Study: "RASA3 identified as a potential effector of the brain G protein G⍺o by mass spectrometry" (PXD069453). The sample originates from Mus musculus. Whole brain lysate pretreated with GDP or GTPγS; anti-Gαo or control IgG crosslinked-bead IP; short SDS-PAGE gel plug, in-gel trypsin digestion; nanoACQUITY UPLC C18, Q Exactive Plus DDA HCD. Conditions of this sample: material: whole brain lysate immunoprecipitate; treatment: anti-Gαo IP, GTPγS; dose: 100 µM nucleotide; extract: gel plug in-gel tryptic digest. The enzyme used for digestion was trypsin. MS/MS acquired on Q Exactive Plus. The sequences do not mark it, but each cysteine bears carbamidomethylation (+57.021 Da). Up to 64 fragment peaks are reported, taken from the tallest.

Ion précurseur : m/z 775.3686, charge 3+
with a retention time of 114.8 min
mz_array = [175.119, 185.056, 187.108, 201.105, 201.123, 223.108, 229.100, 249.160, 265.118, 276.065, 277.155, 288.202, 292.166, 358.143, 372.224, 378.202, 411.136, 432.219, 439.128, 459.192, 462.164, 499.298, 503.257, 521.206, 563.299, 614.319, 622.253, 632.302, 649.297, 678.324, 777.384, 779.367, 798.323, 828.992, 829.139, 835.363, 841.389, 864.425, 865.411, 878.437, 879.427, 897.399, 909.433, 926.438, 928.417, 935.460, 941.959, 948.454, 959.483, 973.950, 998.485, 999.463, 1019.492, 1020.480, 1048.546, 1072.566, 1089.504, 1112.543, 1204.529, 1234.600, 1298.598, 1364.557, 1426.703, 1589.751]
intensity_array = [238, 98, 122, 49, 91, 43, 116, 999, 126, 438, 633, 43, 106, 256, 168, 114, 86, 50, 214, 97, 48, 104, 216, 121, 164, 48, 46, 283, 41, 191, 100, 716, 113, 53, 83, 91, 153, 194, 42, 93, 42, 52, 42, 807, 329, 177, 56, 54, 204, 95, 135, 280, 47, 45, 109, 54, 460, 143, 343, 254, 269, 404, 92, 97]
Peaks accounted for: y1 (175.119) | y2 (288.202) | y4 (563.299) | y5 (678.324) | y6 (841.389) | y7 (928.417) | y8 (999.463) | y9 (1112.543) | y11 (1298.598) | y12 (1426.703) | y13 (1589.751) | y16++ (973.950) | b2 (277.155) | b3 (378.202) | y4-CH4SO (499.298) | y6-CH4SO (777.384) | y7-CH4SO (864.425) | y8-CH4SO (935.460) | y9-CH4SO (1048.546) | y11-CH4SO (1234.600) | y16-CH4SO++ (941.959) | a2 (249.160) | int. PME (358.143) | int. TPME (459.192) | int. PMEY (521.206)
First choice: IYTPMEYKGELASYDM[Oxidation]QLR
Probability: 99%
Could also be: none
Modified residues: oxidation on M16 | Calculated monoisotopic mass: 2323.0865 Da | Precursor error: -1.1 ppm | Backbone bonds with an ion: 13 of 18 | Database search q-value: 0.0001 | Protein: Isocitrate dehydrogenase [NAD] subunit, mitochondrial (Idh3b, Q91VA7) | Protein positions: 114-132 | Protein's organism: Mus musculus | Observed mass: 2323.084 Da | Order taken from the database: I1-Y2, P4-E6, G9-E10, M16-Q17